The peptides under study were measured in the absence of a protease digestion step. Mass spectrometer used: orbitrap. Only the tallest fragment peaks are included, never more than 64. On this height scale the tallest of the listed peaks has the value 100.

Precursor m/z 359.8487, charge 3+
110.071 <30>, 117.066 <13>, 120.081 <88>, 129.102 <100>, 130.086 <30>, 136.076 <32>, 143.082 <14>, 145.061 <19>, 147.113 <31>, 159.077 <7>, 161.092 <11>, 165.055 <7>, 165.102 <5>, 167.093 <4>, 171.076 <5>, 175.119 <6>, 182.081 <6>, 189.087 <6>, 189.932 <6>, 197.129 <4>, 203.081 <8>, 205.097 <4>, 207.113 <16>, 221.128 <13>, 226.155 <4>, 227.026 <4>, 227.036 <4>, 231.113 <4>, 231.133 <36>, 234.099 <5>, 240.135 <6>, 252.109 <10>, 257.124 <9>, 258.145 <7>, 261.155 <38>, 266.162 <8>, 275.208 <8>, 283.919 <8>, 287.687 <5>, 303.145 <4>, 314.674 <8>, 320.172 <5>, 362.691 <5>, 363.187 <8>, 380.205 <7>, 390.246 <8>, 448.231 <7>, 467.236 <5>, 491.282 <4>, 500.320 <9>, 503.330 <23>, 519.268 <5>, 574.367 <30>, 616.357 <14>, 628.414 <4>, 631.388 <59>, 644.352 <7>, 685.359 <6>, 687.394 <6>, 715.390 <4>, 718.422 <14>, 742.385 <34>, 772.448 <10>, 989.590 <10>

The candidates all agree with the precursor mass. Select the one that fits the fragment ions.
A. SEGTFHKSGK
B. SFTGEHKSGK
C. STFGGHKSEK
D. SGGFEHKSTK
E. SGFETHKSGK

Candidate C, STFGGHKSEK. Count of matched b and y ions: 1 for A, 3 for B, 7 for C, 3 for D and 3 for E.

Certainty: 99%
Assignments:
110.071,imm(H)
120.081,imm(F)
129.102,y_1-H2O+
130.086,y_1-NH3+
147.113,y_1+
161.092,a_2+
171.076,b_2-H2O+
189.087,b_2+
252.109,int GGH
258.145,y_2-H2O+
314.674,y_5++
362.691,y_7-H2O++
363.187,y_3+
380.205,int GGHK
491.282,y_4+
685.359,y_6+
742.385,y_7+